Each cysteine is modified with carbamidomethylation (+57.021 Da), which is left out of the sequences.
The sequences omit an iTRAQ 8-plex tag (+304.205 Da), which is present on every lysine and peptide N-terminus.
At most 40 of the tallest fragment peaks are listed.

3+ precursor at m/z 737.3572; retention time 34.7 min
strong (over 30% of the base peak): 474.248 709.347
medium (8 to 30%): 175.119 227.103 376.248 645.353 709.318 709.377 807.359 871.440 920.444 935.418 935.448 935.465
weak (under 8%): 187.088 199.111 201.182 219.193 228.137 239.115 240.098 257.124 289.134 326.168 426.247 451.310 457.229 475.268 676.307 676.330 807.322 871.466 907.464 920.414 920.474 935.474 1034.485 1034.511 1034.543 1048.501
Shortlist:
1) AM(ox)ADPEVQQIMSDPAMR	confident
PTMs: oxidation on M2
Monoisotopic mass: 2209.0484 Da
Precursor mass error: +0.6 ppm
Share of listed intensity explained: 60%
Bonds covered: 8 of 16
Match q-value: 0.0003
Source protein: Stress-induced-phosphoprotein 1 (STIP1, A0ABI8AM07)
Position in protein: 489-505
Observed mass: 2209.050 Da
Stretches of unproven order: M2-D4, P5-E6, Q9-M11, S12-D13, P14-M16
Peak assignments: 474.248 y4 | 709.347 b4 | 645.353 b4-64 | 935.448 b6 | 376.248 b1 | 227.103 PE internal | 175.119 y1 | 871.440 b6-64 | 1034.511 b7 | 1048.501 y9 | 289.134 y2-17 | 257.124 QQ internal | 676.307 y6 | 326.168 PEV internal

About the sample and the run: Source species: Felis catus. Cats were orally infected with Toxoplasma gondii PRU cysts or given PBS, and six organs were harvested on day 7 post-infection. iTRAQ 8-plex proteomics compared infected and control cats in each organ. Peptides were produced with trypsin as the protease. Which instrument? TripleTOF 5600.